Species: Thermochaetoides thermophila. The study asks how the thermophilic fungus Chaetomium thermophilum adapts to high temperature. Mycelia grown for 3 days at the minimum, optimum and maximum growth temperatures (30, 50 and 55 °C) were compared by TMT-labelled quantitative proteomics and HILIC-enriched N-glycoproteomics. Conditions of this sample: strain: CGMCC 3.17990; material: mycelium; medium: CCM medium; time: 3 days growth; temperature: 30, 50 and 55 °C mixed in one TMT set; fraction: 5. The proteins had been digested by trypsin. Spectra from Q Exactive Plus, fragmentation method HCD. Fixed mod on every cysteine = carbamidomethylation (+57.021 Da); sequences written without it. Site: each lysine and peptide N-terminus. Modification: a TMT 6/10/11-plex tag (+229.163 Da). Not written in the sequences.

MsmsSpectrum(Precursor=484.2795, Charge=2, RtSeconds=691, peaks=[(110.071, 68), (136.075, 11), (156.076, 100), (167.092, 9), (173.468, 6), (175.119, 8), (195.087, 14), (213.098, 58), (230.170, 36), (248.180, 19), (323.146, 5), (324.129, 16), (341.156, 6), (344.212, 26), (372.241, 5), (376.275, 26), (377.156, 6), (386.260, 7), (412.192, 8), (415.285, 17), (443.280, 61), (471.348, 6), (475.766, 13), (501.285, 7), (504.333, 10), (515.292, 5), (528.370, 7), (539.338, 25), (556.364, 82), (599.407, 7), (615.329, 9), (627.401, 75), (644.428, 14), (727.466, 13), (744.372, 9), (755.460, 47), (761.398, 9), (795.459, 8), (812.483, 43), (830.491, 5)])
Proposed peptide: NVLAQGH
Estimated probability: 0.99
Mods: only the fixed ones
Molecular formula: C39[13C]4H71N12[15N]O12
Monoisotopic mass: 966.5450 Da
Intensity explained: 81%
Cleavages seen: 6 of 6
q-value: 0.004
Specificity: one end was not made by the enzyme
Order not shown by the fragments: none
Fragment ions: H immonium at 110.071, y1 at 156.076, y2-H2O at 195.087, y2 at 213.098, tag ion at 230.170, y3-H2O at 323.146, y3-NH3 at 324.129, y3 at 341.156, b1 at 344.212, y4 at 412.192, a2 at 415.285, b2 at 443.280, p-NH3(2+) at 475.766, a3 at 528.370, b3-NH3 at 539.338, b3 at 556.364, a4 at 599.407, b4 at 627.401, a5 at 727.466, b5 at 755.460, b6-NH3 at 795.459, b6 at 812.483